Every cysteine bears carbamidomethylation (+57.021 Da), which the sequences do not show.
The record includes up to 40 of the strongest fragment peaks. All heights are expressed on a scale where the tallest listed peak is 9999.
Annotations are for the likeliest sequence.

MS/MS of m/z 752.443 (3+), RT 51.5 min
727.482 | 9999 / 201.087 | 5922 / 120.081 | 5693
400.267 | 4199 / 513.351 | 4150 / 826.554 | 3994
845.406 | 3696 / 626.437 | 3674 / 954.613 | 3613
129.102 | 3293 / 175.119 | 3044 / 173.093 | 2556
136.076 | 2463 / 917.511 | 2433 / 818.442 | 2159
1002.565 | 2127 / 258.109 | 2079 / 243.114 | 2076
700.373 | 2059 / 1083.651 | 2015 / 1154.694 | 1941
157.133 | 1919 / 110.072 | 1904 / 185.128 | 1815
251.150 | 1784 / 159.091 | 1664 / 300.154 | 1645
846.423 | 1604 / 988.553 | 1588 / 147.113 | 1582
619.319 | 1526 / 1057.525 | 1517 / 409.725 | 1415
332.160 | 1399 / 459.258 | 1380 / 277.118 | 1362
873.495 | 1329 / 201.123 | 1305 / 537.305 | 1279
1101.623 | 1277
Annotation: 175.119 (y1) | 400.267 (y3) | 513.351 (y4) | 626.437 (y5) | 727.482 (y6) | 826.554 (y7) | 954.613 (y9) | 1083.651 (y10) | 1154.694 (y11) | 185.128 (b2) | 1002.565 (b9) | 1101.623 (b10) | 157.133 (a2) | 173.093 (internal AE-CO) | 201.087 (internal AE) | 201.123 (internal VT) | 251.150 (internal LH) | 258.109 (internal AEG) | 300.154 (internal EVA) | 110.072 (imm. H)
Possible peptides:
1. IAPVLHLEEVAEGAVTILPKR 0.99
Mods: none | Elemental formula: C103H175N27O29 | Calculated monoisotopic mass: 2254.3049 Da | Explained intensity: 59% | Neutral mass: 2254.307 Da

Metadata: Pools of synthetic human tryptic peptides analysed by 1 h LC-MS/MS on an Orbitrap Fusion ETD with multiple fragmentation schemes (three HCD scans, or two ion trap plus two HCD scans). Sample details: run type: standard. Fragmentation was done with HCD. Material: synthetic peptides.